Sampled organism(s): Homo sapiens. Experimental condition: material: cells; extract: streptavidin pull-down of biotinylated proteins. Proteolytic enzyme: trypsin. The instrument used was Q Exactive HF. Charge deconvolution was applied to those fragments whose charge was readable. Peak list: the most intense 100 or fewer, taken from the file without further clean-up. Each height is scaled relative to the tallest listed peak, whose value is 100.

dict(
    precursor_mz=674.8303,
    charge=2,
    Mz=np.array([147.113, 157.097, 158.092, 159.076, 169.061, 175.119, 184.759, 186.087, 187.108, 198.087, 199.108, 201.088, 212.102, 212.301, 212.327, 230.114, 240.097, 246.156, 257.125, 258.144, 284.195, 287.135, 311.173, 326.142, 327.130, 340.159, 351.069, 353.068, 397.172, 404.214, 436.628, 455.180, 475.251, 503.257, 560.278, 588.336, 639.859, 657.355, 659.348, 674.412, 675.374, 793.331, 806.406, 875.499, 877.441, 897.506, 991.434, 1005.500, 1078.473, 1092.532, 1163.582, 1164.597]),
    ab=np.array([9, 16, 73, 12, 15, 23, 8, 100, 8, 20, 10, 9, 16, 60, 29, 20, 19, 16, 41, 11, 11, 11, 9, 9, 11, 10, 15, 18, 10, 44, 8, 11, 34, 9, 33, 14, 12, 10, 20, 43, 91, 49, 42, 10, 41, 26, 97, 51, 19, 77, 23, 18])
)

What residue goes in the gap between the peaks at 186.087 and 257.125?
Gap: 71.038 | Match: alanine (A) | Residue mass: 71.037

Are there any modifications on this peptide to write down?
Negative.

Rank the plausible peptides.
NAASGAAMSLAGAEK (99%)

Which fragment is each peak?
y1 at 147.113; a2 at 158.092; int(AS) at 159.076; b2-NH3 at 169.061; b2 at 186.087; int(AE) at 201.088; int(AAS-H2O) at 212.102; int(AAS) at 230.114; b3-NH3 at 240.097; b3 at 257.125; y2-H2O at 258.144; int(AASG) at 287.135; b4-H2O at 326.142; b4-NH3 at 327.130; y4 at 404.214; y5 at 475.251; y11++ at 503.257; y6 at 588.336; y7-H2O at 657.355; y8 at 806.406; y9 at 877.441; y11 at 1005.500; y12 at 1092.532; y13 at 1163.582

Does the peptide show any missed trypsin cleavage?
No site was missed.

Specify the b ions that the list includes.
b2 and b3.

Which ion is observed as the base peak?
The annotation at m/z 186.087 is b2, which stands for the first 2 residues (NA), charge 1+.

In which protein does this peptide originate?
Amino acid transporter heavy chain SLC3A2 (SLC3A2, P08195), residues 126 to 140.